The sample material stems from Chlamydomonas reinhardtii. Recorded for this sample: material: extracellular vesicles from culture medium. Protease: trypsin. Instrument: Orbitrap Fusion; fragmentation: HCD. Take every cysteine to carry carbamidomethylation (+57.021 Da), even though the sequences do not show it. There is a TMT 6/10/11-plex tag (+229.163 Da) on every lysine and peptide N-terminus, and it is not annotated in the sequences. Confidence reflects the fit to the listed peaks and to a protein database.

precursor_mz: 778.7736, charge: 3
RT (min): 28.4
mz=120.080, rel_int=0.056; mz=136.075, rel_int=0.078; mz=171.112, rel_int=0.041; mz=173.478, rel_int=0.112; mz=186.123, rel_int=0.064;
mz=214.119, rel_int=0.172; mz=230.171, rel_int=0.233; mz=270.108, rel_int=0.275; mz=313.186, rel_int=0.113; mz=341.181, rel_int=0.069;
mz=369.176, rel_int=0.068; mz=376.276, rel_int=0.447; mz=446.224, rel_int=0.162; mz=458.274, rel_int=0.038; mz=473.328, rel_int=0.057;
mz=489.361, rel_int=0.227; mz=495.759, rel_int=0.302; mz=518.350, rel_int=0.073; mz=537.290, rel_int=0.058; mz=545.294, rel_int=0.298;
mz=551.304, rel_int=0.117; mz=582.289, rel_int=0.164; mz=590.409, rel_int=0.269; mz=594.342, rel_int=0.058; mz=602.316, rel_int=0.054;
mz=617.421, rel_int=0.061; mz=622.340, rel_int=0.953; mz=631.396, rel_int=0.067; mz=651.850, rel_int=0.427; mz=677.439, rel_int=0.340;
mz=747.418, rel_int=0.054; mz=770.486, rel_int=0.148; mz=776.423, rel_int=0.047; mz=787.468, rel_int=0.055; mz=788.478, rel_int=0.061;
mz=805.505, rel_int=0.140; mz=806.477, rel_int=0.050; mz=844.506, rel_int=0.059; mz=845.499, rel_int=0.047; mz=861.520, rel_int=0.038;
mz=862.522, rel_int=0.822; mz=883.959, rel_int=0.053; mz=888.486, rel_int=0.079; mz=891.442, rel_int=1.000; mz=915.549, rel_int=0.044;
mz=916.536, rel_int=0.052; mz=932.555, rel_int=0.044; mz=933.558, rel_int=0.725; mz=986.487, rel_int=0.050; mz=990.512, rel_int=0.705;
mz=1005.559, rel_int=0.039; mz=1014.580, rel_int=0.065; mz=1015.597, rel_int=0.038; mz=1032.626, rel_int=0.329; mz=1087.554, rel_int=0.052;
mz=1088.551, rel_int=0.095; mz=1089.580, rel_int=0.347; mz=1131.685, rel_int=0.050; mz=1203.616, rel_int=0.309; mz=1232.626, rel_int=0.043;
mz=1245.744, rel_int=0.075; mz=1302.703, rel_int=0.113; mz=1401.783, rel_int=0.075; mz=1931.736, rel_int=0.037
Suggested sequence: GTYAPGDVVNVVAGQSTLK, 99%
Elemental formula: C98[13C]8H174N24[15N]2O32
Calculated monoisotopic mass: 2333.2997 Da
Error: -0.3 ppm
Intensity explained: 75%
Bond coverage: 15 of 18
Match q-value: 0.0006
Peptide ends: one end was not made by the enzyme
Residues whose order the peaks leave open: G1-Y3, P5-G6
Explained peaks: 136.075 (immonium Y), 171.112 (internal VA), 186.123 (internal VN-CO), 214.119 (internal VN), 230.171 (cleaved tag), 270.108 (internal PGD), 313.186 (internal VVN), 369.176 (internal PGDV), 376.276 (y1), 458.274 (y7-H2O++), 489.361 (y2), 551.304 (b3), 582.289 (internal PGDVVN), 590.409 (y3), 594.342 (a4), 622.340 (b4), 677.439 (y4), 776.423 (b6), 788.478 (y5-NH3), 805.505 (y5), 844.506 (y6-H2O), 845.499 (y6-NH3), 862.522 (y6), 891.442 (b7), 915.549 (y7-H2O), 916.536 (y7-NH3), 933.558 (y7), 990.512 (b8), 1015.597 (y8-NH3), 1032.626 (y8), 1089.580 (b9), 1203.616 (b10), 1245.744 (y10), 1302.703 (b11)